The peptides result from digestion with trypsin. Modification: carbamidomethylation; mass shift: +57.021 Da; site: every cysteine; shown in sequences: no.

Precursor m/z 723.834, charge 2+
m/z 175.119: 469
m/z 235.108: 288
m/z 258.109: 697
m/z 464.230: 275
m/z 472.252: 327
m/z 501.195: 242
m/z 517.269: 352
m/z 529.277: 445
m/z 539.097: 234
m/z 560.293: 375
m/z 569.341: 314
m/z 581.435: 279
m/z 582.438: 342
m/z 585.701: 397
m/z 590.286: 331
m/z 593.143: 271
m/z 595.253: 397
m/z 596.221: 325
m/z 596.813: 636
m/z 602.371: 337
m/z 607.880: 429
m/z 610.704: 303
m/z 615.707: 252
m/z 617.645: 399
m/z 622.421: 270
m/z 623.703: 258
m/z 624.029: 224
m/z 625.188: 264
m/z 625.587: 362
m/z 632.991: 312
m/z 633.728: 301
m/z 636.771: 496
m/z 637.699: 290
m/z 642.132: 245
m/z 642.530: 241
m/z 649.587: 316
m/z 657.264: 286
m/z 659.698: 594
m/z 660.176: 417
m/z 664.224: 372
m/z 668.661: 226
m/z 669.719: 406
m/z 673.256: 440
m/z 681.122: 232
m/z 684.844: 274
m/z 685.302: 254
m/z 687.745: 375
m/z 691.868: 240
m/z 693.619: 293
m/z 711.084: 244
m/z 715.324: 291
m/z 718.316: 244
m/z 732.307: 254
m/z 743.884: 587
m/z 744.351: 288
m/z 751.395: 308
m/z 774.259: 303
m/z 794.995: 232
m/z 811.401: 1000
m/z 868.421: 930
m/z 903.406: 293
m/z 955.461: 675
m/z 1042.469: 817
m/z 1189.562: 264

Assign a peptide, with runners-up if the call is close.
AADFSSGPANGPEAR
Confidence: 99%

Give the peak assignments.
y1 175.119; b3 258.109; y4 472.252; y5 529.277; parent-NH3++ 715.324; y8 811.401; y9 868.421; y10 955.461; y12 1189.562

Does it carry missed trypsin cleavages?
No missed sites.

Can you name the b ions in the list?
b3.

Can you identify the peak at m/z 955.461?
For m/z 955.461, the assignment is y10: the last 10 residues (SGPANGPEAR), charge 1+.

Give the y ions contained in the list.
y1, y4, y5, y8, y9, y10 and y12.